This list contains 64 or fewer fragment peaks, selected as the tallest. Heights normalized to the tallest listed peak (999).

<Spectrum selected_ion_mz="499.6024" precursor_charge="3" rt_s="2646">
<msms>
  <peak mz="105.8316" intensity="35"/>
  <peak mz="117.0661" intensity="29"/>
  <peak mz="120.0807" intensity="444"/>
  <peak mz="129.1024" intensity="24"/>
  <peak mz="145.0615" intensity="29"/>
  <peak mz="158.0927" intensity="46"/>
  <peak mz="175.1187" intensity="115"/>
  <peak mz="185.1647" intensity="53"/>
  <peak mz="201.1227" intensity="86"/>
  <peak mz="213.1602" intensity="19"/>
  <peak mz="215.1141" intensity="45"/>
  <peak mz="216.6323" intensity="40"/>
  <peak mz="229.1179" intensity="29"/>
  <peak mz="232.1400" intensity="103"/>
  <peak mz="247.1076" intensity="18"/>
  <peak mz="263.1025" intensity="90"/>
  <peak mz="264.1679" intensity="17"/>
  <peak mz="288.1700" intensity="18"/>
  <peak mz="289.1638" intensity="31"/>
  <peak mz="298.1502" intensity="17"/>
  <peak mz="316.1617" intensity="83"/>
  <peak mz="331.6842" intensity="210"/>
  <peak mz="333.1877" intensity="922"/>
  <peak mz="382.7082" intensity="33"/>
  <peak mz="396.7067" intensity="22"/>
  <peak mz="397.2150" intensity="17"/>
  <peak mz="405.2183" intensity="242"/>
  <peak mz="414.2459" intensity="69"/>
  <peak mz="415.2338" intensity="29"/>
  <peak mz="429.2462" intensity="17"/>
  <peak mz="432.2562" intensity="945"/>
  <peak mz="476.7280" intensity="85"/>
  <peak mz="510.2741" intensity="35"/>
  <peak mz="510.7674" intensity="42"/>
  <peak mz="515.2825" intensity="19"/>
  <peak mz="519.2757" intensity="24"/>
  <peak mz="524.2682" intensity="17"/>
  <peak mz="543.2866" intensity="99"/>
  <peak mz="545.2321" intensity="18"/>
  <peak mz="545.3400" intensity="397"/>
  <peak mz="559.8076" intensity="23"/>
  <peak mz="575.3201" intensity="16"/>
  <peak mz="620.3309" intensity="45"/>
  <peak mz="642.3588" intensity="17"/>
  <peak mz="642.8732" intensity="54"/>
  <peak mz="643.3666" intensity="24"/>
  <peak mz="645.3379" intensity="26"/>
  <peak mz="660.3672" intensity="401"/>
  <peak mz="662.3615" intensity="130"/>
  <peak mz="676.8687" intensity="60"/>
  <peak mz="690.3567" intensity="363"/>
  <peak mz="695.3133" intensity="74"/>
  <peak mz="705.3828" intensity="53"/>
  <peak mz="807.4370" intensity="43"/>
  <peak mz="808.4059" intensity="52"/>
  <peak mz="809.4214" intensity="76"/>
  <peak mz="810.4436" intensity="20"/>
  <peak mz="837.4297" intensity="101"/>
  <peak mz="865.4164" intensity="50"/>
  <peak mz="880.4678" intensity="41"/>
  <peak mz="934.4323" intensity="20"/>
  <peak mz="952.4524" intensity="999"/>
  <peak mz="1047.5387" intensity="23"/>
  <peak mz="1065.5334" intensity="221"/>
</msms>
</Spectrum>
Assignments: 175.1187 (y1 +R) | 232.1400 (y2 +G) | 333.1877 (y3 +T) | 432.2562 (y4 +V) | 216.6323 (y4++) | 545.3400 (y5 +L) | 660.3672 (y6 +D) | 807.4370 (y7 +F) | 620.3309 (y10++ +REF) | 676.8687 (y11++ +I) | 705.3828 (y12++ +G) | 145.0615 (b2 +SG) | 414.2459 (b4 +IR) | 543.2866 (b5 +E) | 690.3567 (b6 +F) | 837.4297 (b7 +F) | 952.4524 (b8 +D) | 476.7280 (b8++) | 1065.5334 (b9 +L) | 158.0927 (y1-NH3) | 215.1141 (y2-NH3) | 316.1617 (y3-NH3) | 415.2338 (y4-NH3) | 264.1679 (y5-H2O++) | 642.3588 (y6-H2O) | 397.2150 (b4-NH3) | 524.2682 (b9-H2O++) | 117.0661 (a2) | 662.3615 (a6) | 185.1647 (internal LV-CO) | 201.1227 (internal VT) | 213.1602 (internal LV) | 229.1179 (internal DL) | 263.1025 (internal FD) | 120.0807 (F immonium)
Suggested sequence: SGIREFFDLVTGR, confident
Modified residues: none | Calculated mass: 1495.7783 Da | Precursor mass error: +4.7 ppm | Explained intensity: 83% | Source protein: Aminotransferase (Amuc_1771, B2UMN3) | Position in protein: 19-31 | Species: Akkermansia muciniphila | Order not shown by the fragments: none

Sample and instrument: The sample was sourced from Akkermansia muciniphila ATCC BAA-835. Recorded for this sample: strain: MucT (ATCC BAA-835); material: cells; medium: basal medium; treatment: vehicle control; time: 21 h. Digest: trypsin. Setup: Orbitrap Exploris 480, HCD.